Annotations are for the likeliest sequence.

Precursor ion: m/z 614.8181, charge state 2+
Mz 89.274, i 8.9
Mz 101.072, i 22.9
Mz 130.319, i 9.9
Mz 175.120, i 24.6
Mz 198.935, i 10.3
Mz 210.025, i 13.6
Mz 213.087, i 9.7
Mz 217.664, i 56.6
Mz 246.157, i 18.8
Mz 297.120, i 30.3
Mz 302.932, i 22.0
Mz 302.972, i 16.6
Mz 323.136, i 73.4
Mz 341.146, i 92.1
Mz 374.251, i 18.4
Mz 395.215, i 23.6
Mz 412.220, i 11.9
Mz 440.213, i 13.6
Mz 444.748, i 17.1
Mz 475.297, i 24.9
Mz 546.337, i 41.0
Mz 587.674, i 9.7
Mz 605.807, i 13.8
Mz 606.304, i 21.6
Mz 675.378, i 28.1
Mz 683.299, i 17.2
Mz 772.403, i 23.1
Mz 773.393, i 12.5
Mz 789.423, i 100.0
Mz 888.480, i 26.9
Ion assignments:
mz,ion
175.12,y1
246.16,y2
374.25,y3
475.30,y4
546.34,y5
675.38,y6
789.42,y7
395.22,y7^2
888.48,y8
444.75,y8^2
213.09,b2
341.15,b3
440.21,b4
683.30,b6
772.40,y7-NH3
323.14,b3-H2O
412.22,a4
605.81,precursor-H2O^2
606.30,precursor-NH3^2
101.07,imm(Q)
Leading candidate: [Gln->pyro-Glu]-QTQVNEATKAR
Probability correct: 0.99
Error: +0.7 ppm | Matched intensity: 77% | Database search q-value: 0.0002 | Taxon: Homo sapiens | Order not shown by the fragments: Q1-T2

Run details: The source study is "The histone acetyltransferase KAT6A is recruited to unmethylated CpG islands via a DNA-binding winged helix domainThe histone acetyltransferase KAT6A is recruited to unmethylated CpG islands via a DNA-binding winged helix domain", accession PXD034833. The biological material was derived from Homo sapiens. Affinity purification–mass spectrometry to identify interaction partners of the histone acetyltransferase KAT6A. FLAG-HA-tagged wild-type KAT6A, a winged helix WH1 KQ-AA DNA-binding mutant and a FLAG-HA-GFP control were stably expressed in HEK293 cells and immunoprecipitated, in biological triplicates. Sample conditions: strain: HEK293; material: cells; extract: FLAG immunoprecipitation. Protease for the digest: trypsin. Acquisition details: instrument Q Exactive HF, fragmentation HCD.